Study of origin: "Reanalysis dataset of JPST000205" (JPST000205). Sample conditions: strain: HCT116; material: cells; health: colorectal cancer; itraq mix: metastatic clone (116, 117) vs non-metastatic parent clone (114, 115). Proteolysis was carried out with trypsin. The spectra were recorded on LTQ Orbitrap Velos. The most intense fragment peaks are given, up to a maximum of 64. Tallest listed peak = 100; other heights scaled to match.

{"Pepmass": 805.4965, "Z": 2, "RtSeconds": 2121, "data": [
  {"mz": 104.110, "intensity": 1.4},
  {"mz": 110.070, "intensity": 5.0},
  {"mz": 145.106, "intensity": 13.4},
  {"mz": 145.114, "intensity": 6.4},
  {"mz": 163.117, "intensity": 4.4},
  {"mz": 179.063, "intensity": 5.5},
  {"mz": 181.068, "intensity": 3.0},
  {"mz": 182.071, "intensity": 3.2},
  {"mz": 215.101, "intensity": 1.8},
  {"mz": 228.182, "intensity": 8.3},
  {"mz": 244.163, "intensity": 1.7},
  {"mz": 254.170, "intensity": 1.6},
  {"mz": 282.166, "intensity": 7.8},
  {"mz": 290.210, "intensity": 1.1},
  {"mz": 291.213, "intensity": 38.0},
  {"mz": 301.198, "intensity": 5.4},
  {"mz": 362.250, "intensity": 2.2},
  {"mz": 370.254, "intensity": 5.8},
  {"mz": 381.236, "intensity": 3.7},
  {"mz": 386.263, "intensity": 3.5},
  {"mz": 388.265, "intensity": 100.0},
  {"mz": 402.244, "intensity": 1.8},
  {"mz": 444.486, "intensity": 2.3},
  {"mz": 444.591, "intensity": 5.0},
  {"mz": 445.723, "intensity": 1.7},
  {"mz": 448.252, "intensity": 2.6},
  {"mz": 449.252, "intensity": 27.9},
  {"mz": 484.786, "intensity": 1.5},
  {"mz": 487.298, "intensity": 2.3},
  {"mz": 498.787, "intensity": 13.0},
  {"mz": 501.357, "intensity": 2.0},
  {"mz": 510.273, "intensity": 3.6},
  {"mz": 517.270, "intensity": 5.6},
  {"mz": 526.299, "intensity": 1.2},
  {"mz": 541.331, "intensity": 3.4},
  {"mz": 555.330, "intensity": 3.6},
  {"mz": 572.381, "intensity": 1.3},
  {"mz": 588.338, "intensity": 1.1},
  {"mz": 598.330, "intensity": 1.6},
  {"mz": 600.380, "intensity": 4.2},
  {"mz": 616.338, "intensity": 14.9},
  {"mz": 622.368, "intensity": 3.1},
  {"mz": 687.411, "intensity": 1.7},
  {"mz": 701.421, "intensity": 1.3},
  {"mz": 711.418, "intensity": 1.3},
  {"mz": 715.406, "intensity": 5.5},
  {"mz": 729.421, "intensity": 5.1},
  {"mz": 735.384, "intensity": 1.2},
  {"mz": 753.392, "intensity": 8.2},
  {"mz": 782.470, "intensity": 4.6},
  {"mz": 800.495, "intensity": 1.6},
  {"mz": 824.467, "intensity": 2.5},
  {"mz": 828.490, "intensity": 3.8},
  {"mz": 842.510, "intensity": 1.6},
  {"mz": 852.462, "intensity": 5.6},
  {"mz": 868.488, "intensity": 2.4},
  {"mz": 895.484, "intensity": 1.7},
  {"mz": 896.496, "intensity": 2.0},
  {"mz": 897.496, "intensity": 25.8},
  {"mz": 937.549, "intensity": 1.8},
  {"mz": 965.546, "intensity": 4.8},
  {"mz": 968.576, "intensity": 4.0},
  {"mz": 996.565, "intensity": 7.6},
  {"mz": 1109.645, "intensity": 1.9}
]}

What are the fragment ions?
{"immonium H": 110.070, "cleaved tag": 145.106, "internal DV": 215.101, "a1": 254.170, "b1": 282.166, "y1": 291.213, "y2-H2O": 370.254, "b2": 381.236, "y2": 388.265, "internal EK[iTRAQ4plex]": 402.244, "b5++": 449.252, "internal K[iTRAQ4plex]DV": 487.298, "b6++": 498.787, "b3": 510.273, "internal EK[iTRAQ4plex]D": 517.270, "b7++": 555.330, "internal K[iTRAQ4plex]DVL": 600.380, "internal VEK[iTRAQ4plex]D": 616.338, "b4": 782.470, "b5": 897.496, "a6": 968.576, "b6": 996.565, "b7": 1109.645}

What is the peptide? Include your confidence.
#1 [iTRAQ4plex]-HVEK[iTRAQ4plex]DVLIPK[iTRAQ4plex], confident, 99%

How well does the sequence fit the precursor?
A theoretical m/z of 805.5037 puts the error at -8.9 ppm.